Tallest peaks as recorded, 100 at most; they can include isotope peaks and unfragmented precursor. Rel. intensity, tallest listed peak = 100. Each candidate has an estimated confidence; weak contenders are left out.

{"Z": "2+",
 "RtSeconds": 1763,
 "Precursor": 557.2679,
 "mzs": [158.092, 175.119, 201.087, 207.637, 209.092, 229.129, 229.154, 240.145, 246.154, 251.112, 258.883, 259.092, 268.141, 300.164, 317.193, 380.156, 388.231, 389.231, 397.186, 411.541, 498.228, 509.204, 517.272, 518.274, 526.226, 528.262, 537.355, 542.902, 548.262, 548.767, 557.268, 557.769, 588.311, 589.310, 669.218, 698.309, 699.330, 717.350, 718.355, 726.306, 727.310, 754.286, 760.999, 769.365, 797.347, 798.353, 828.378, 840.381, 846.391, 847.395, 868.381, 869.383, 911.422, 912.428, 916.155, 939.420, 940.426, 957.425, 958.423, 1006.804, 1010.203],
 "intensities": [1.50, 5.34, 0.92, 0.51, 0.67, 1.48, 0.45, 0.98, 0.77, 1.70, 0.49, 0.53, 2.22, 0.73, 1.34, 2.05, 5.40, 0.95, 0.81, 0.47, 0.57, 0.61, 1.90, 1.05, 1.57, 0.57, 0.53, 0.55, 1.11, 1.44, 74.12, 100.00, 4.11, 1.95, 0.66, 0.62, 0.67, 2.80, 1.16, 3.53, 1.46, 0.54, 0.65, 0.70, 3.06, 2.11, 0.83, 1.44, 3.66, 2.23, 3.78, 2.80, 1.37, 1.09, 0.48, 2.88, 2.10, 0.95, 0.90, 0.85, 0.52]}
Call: (pyro)-QREEAEAAAR
Estimated confidence: 0.99
Also possible: none
Molecular formula: C44H72N16O18; Theoretical neutral mass: 1112.5210 Da; From protein: Neurofilament heavy polypeptide (Nefh, P19246); Location: 189-198; Species: Mus musculus; Neutral mass: 1112.521 Da; Order not fixed by the main ion series: Q1-R2
Peak identities: p^2+ M+1 at 557.769; p^2+ at 557.268; y4 at 388.231; y1 at 175.119; y6 at 588.311; b8 at 868.381; y8 at 846.391; b6 at 726.306; b7 at 797.347; b9 at 939.420; y7 at 717.350; b8 M+1 at 869.383; y8 M+1 at 847.395; b2 at 268.141; b7 M+1 at 798.353; b9 M+1 at 940.426; b3-NH3 at 380.156; y6 M+1 at 589.310; y5 at 517.272; b2-NH3 at 251.112; b4 at 526.226; y1-NH3 at 158.092; y2-NH3 at 229.129; b6 M+1 at 727.310; a8 at 840.381; p-H2O^2+ M+1 at 548.767; a9 at 911.422; y3 at 317.193; y7 M+1 at 718.355; p-H2O^2+ at 548.262; a9 M+1 at 912.428; y5 M+1 at 518.274; a2 at 240.145; y4 M+1 at 389.231; internal-EA at 201.087; y8-H2O at 828.378; b3 at 397.186; y2 at 246.154; y3-NH3 at 300.164; a6 at 698.309; b4-NH3 at 509.204; a4 at 498.228; internal-EE at 259.092

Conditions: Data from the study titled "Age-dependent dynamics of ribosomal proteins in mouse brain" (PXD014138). Species of origin: Mus musculus. Sample conditions: strain: CD-1 IGS. Digestion: trypsin. What were the spectra measured on? Orbitrap Fusion.